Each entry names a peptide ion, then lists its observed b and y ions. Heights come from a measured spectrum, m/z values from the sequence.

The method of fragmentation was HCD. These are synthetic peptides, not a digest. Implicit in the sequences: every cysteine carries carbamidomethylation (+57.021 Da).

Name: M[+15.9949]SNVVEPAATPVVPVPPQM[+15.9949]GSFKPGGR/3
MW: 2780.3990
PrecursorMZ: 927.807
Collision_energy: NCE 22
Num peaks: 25
235.075 26 b2
349.118 21 b3
386.215 13 y4
448.186 88 b4
547.254 49 b5
589.293 2 y11 2+
637.819 80 y12 2+
676.297 60 b6
735.880 33 y14 2+
785.414 8 y15 2+
883.475 31 y17 2+
915.424 7 b9
933.998 10 y18 2+
969.517 7 y19 2+
1016.472 17 b10
1053.562 100 y21 2+
1118.083 40 y22 2+
1167.617 37 y23 2+
1212.593 4 b12
1217.152 5 y24 2+
1274.631 29 y12
1275.640 24 b25 2+
1311.661 9 b13
1470.752 19 y14
1507.782 6 b15

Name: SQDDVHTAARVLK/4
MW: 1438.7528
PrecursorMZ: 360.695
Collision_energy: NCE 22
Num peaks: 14
147.113 18 y1
216.098 20 b2
299.187 15 y8 3+
329.224 4 y6 2+
331.125 3 b3
332.210 40 y9 3+
370.552 8 y10 3+
379.748 25 y7 2+
408.895 100 y11 3+
448.277 31 y8 2+
451.581 5 y12 3+
497.811 10 y9 2+
555.325 6 y10 2+
758.488 4 y7

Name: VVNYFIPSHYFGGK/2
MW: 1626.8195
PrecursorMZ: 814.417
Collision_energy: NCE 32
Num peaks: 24
147.113 3 y1
199.144 24 b2
204.134 3 y2
261.156 9 y3
313.187 40 b3
398.193 1 y7 2+
408.224 12 y4
446.719 3 y8 2+
476.250 12 b4
503.261 1 y9 2+
571.287 16 y5
623.319 5 b5
658.327 1 y11 2+
708.346 10 y6
715.349 3 y12 2+
736.403 2 b6
764.883 1 y13 2+
795.378 6 y7
892.431 100 y8
1005.515 22 y9
1152.584 17 y10
1220.610 1 b10
1315.647 6 y11
1429.690 6 y12

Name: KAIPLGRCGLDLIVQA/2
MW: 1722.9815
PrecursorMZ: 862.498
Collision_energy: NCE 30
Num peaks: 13
200.139 27 b2
218.114 31 y2
313.223 64 b3
317.182 17 y3
591.327 48 b11 2+
647.869 92 b12 2+
704.411 100 b13 2+
706.390 10 y13 2+
753.945 74 b14 2+
817.974 38 b15 2+
1181.646 24 b11
1407.814 13 b13
1411.773 46 y13

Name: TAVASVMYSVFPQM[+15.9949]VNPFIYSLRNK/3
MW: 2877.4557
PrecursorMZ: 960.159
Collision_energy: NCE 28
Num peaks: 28
173.092 49 b2
272.160 44 b3
343.198 20 b4
417.257 4 y3
430.230 13 b5
529.298 14 b6
569.324 7 y9 2+
617.373 11 y5
626.346 5 y10 2+
660.339 7 b7
675.880 3 y11 2+
780.436 23 y6
823.402 4 b8
861.953 100 y14 2+
893.520 4 y7
935.488 75 y15 2+
985.022 20 y16 2+
1028.538 44 y17 2+
1110.070 57 y18 2+
1137.641 23 y9
1175.590 70 y19 2+
1225.124 19 y20 2+
1251.684 13 y10
1268.640 29 y21 2+
1304.159 28 y22 2+
1350.753 4 y11
1353.693 9 y23 2+
1722.900 13 y14

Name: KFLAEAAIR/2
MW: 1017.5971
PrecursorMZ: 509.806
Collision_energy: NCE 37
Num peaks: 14
175.119 22 y1
276.171 8 b2
288.203 3 y2
359.240 3 y3
389.255 5 b3
430.277 28 y4
460.292 2 b4
559.320 20 y5
589.334 1 b5
630.357 59 y6
660.372 1 b6
731.409 1 b7
743.441 100 y7
890.509 76 y8

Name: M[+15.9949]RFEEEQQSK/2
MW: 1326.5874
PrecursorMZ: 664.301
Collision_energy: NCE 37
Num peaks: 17
147.113 57 y1
234.145 100 y2
304.144 12 b2
355.152 8 b5 2+
362.203 14 y3
419.674 12 b6 2+
483.703 6 b7 2+
490.262 9 y4
580.255 20 b4
590.783 8 y9 2+
709.297 50 b5
748.347 11 y6
838.340 64 b6
877.390 4 y7
966.399 39 b7
1024.458 10 y8
1094.457 10 b8

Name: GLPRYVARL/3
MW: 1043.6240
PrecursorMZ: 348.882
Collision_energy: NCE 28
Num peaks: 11
132.102 3 y1
171.113 5 b2
288.203 1 y2
294.169 1 b5 2+
359.240 5 y3
389.240 4 y6 2+
437.767 100 y7 2+
458.309 2 y4
587.330 3 b5
621.372 6 y5
686.398 1 b6

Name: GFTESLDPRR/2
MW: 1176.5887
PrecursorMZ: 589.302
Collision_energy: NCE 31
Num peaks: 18
175.119 26 y1
205.097 9 b2
306.145 8 b3
372.212 10 y6 2+
428.273 100 y3
435.187 3 b4
436.733 3 y7 2+
487.257 12 y8 2+
522.219 3 b5
543.300 3 y4
560.791 3 y9 2+
635.304 3 b6
656.384 2 y5
743.416 5 y6
750.330 10 b7
872.458 4 y7
973.506 3 y8
1003.484 5 b9

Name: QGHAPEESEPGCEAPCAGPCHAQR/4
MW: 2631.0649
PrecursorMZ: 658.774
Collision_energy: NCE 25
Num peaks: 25
323.146 1 b3
375.164 2 b7 2+
385.171 1 y10 3+
394.183 3 b4
418.680 3 b8 2+
483.202 11 b9 2+
505.208 1 y13 3+
531.728 1 b10 2+
556.566 100 y15 3+
560.239 1 b11 2+
577.253 12 y10 2+
612.772 6 y11 2+
620.279 1 b6
640.254 1 b12 2+
677.293 4 y12 2+
749.321 3 b7
757.308 7 y13 2+
768.357 1 y6
785.819 10 y14 2+
825.378 1 y7
834.345 56 y15 2+
835.343 17 y23 3+
836.353 3 b8
965.396 21 b9
1153.499 2 y10

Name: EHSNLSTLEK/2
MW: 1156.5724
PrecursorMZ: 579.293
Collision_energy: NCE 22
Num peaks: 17
147.113 12 y1
267.109 66 b2
276.155 10 y2
354.141 9 b3
389.239 5 y3
468.184 3 b4
490.287 5 y4
514.772 35 y9 2+
577.319 31 y5
581.268 8 b5
668.300 2 b6
690.403 11 y6
769.348 2 b7
804.446 16 y7
882.432 4 b8
891.478 100 y8
1011.474 11 b9

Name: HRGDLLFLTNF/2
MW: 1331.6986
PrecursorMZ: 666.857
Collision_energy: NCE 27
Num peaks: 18
166.086 46 y1
280.129 51 y2
294.167 4 b2
346.696 15 b6 2+
381.177 33 y3
420.230 83 b7 2+
466.216 15 b4
476.772 68 b8 2+
494.261 11 y4
527.296 54 b9 2+
579.300 15 b5
584.317 31 b10 2+
641.329 7 y5
692.384 64 b6
839.452 100 b7
952.536 100 b8
1053.584 44 b9
1167.627 8 b10

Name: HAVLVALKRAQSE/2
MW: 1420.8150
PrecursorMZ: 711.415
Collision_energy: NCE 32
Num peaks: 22
148.060 5 y1
209.103 100 b2
308.172 48 b3
421.256 34 b4
494.824 3 b9 2+
501.291 4 y9 2+
520.324 19 b5
557.833 6 y10 2+
590.289 11 y5
591.361 10 b6
594.372 7 b11 2+
607.367 11 y11 2+
637.888 4 b12 2+
642.885 16 y12 2+
704.445 6 b7
718.384 15 y6
831.468 21 y7
902.505 56 y8
1001.574 44 y9
1114.658 55 y10
1213.726 60 y11
1284.763 20 y12